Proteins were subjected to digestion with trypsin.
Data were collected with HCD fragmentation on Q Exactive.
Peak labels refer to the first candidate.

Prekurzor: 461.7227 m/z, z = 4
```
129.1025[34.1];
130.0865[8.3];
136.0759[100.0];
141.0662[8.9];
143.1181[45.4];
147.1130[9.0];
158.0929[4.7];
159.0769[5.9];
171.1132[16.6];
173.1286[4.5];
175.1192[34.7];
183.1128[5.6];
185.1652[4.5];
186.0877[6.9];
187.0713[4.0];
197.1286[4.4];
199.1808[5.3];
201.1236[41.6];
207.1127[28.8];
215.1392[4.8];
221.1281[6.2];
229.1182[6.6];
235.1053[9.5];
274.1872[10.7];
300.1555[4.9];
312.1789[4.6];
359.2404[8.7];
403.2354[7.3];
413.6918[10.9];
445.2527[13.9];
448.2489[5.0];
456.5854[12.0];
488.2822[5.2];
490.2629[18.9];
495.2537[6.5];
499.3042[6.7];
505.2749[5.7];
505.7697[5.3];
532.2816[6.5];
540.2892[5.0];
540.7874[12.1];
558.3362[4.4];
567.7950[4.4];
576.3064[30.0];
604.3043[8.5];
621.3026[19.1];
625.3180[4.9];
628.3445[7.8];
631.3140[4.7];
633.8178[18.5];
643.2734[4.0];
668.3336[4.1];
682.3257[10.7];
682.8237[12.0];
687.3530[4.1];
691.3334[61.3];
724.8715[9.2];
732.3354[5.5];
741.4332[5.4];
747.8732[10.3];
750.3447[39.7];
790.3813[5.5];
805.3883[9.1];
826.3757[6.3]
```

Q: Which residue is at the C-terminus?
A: Residue: arginine (R).

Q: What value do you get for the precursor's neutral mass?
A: Multiplying (m/z − 1.00728) by 4 gives a neutral mass of 1842.862 Da.

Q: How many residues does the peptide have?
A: The peptide is 16 residues long.

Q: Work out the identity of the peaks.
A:
- 175.1192: y1
- 359.2404: y3
- 488.2822: y4
- 448.2489: y7++
- 505.2749: y8++
- 540.7874: y9++
- 576.3064: y10++
- 633.8178: y11++
- 691.3334: y12++
- 747.8732: y13++
- 805.3883: y14++
- 235.1053: b2
- 158.0929: y1-NH3
- 567.7950: y10-NH3++
- 682.3257: y12-H2O++
- 682.8237: y12-NH3++
- 826.3757: b15-H2O++
- 207.1127: a2
- 159.0769: internal AD-CO
- 186.0877: internal AN
- 187.0713: internal AD
- 201.1236: internal DL-CO
- 229.1182: internal DL
- 300.1555: internal ADL
- 136.0759: imm. Y

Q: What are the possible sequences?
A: YADLS[+27.9949]DAANRNHEALR - fairly high, 90%

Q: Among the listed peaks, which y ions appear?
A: y1, y3, y4, y7, y8, y9, y10, y11, y12, y13 and y14.

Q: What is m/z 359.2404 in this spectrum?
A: The ion observed at m/z 359.2404 is y3. It represents the last 3 residues (ALR), charge 1+.

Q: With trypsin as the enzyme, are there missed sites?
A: The count is 1, after R10.

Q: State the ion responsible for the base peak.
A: Identity of m/z 136.0759: imm. Y - the immonium ion of tyrosine.